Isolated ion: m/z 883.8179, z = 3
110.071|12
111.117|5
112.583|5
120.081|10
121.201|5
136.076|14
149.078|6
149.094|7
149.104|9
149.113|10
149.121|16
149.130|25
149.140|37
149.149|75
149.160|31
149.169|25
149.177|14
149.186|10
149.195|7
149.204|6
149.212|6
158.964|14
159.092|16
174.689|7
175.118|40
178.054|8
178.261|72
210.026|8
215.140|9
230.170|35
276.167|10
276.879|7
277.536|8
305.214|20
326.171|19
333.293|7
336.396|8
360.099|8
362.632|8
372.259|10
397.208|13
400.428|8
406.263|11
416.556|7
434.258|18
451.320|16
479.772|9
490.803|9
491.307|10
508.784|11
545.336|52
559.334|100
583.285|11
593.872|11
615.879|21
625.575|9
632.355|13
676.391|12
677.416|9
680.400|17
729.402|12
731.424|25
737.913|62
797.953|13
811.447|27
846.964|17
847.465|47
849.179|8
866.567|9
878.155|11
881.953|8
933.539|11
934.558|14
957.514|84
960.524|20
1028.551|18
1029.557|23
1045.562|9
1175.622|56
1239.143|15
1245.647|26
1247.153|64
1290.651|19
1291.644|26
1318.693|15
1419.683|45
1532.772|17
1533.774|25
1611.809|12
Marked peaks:
- 175.118: y1+
- 276.167: y2+
- 632.355: y5+
- 731.424: y6+
- 957.514: y8+
- 1028.551: y9+
- 1175.622: y10+
- 1290.651: y11+
- 1419.683: y12+
- 1532.772: y13+
- 434.258: b1+
- 866.567: b2+
- 490.803: b3++
- 559.334: b4++
- 615.879: b5++
- 680.400: b6++
- 737.913: b7++
- 811.447: b8++
- 846.964: b9++
- 729.402: b7-NH3++
- 406.263: a1+
- 878.155: precursor-NH3+++
- 326.171: PEV internal
- 397.208: APEV internal
- 583.285: PEVAW internal
- 110.071: imm(H)
- 120.081: imm(F)
- 159.092: imm(W)
- 305.214: tag ion
- 491.307: b3++ 13C
- 1029.557: y9+ 13C
- 1291.644: y11+ 13C
- 1533.774: y13+ 13C
Sequence: [TMTpro]-EK[TMTpro]NHIEDFAPEVAWVTR
Confidence in the match: 0.99
Modified residues: a TMTpro tag on the N-terminus and a TMTpro tag on K2
Molecular formula: C108[13C]14H187N27[15N]4O34
Calculated mass: 2648.4208 Da
Mass error: +4.2 ppm
Backbone bonds with an ion: 13 of 16
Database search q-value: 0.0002
Precursor neutral mass: 2648.432 Da

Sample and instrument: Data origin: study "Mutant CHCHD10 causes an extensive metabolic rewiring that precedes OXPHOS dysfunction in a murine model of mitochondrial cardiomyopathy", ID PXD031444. The sample comes from Mus musculus. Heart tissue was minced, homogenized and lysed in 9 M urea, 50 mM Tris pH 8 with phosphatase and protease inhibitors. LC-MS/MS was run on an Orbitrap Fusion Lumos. Sample details: material: heart. For digestion, trypsin was used. For these measurements the instrument was Orbitrap Fusion Lumos and fragmentation was done by HCD.